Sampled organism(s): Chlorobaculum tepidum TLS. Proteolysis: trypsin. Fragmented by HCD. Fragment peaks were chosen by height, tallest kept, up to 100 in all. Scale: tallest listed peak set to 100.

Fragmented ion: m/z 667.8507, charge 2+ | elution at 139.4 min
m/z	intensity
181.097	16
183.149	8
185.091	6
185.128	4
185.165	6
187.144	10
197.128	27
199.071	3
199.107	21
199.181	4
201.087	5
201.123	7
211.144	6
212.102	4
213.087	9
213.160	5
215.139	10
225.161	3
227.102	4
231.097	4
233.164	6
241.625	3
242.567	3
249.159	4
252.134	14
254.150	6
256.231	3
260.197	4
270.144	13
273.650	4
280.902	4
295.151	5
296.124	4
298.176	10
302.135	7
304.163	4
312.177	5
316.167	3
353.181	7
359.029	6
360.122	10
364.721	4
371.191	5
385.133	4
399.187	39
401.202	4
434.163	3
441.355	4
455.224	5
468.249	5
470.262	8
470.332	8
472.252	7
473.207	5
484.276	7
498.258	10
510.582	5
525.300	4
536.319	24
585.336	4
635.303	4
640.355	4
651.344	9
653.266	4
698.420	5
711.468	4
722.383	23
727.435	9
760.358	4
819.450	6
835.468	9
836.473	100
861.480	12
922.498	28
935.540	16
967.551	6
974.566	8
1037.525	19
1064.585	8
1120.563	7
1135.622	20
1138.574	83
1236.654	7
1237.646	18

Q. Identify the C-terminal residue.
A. Arginine [R].

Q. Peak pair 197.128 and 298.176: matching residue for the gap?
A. With a residue mass of 101.048, threonine (T) matches the gap of 101.048.

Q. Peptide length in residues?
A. 12 residues long.

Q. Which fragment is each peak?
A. {"y4": 536.319, "y5": 651.344, "y6": 722.383, "y7": 835.468, "y8": 922.498, "y9": 1037.525, "y10": 1138.574, "y11": 1237.646, "b2": 197.128, "b3": 298.176, "y6-NH3++": 353.181, "y10-H2O": 1120.563}

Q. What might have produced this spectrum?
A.
1. PVTDSIADFITR [confident, 99%]

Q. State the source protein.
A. Small ribosomal subunit protein uS8 (rpsH, P59031), residues 2 to 13.

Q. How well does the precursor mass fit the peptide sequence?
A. The calculated m/z is 667.8512, so the error is -0.7 ppm.

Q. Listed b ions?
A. b2 and b3.